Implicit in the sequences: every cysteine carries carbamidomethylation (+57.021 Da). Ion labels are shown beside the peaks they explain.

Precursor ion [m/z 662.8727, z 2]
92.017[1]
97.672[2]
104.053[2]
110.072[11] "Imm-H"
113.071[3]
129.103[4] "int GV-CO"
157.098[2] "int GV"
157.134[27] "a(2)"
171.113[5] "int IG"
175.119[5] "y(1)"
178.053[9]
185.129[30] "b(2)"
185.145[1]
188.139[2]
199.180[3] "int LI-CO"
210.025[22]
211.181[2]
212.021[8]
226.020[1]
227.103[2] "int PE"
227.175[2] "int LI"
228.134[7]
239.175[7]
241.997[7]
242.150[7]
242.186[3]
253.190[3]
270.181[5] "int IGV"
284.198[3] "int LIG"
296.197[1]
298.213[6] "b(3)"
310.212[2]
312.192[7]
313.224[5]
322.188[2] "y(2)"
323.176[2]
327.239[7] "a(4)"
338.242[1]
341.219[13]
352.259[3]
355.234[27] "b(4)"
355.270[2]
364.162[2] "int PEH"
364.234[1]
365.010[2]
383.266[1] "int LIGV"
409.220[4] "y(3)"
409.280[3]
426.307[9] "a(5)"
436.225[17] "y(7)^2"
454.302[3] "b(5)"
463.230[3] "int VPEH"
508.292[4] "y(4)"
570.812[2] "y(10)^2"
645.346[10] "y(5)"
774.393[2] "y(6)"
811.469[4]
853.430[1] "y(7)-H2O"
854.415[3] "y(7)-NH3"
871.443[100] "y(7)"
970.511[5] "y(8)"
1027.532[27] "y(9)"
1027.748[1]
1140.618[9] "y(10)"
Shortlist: {"ALIGVPEHVSFR": "confident, 99%"}
Mods: none | Formula: C61H97N17O16 | Monoisotopic mass: 1323.7299 Da | Mass error: +0.7 ppm | Protein: Ribosomal protein L30 ferredoxin-like fold domain-containing protein (LtaPh_0408300, A0A640K8G1) | Location: 208-219 | Measured neutral mass: 1323.731 Da | Residues whose order the peaks leave open: A1-L2

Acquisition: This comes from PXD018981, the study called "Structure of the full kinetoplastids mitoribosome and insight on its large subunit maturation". The study covers Leishmania tarentolae and Trypanosoma cruzi cruzi. Digest: trypsin. Tandem mass spectra were obtained on Q Exactive.